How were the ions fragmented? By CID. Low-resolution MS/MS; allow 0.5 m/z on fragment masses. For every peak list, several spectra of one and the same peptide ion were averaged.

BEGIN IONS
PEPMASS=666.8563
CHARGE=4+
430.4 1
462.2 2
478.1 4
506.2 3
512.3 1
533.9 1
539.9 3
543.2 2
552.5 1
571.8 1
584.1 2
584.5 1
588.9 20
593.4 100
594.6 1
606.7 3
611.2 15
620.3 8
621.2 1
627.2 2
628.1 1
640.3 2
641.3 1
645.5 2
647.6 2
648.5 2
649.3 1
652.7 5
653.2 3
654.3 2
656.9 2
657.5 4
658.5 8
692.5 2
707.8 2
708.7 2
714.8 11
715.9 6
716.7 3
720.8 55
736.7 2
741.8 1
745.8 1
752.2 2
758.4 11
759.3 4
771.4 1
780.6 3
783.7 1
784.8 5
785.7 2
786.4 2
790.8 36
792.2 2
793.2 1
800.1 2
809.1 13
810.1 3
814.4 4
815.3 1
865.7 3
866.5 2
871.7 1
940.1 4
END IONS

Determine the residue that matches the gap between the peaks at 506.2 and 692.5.
Gap: 186.3 | Match: tryptophan (W) | Residue mass: 186.1

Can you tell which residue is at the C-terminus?
Lysine, K.

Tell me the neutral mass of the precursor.
2663.396 Da, where the mass equals 4 times (m/z − 1.00728).

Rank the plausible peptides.
Q[Gln->pyro-Glu]LAPIWDKLGETYKDHENIVIAK 99%

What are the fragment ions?
720.8 y18^3; 790.8 y20^3; 809.1 y14^2; 758.4 y19^3; 714.8 y18-18^3 or y18-17^3; 620.3 y16^3; 657.5 y6; 940.1 b16^2; 865.7 y15^2; 506.2 b5; 780.6 y13^2; 692.5 b6

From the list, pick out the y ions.
y6, y13, y14, y15, y16, y18, y19 and y20.

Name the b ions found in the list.
b5, b6 and b16.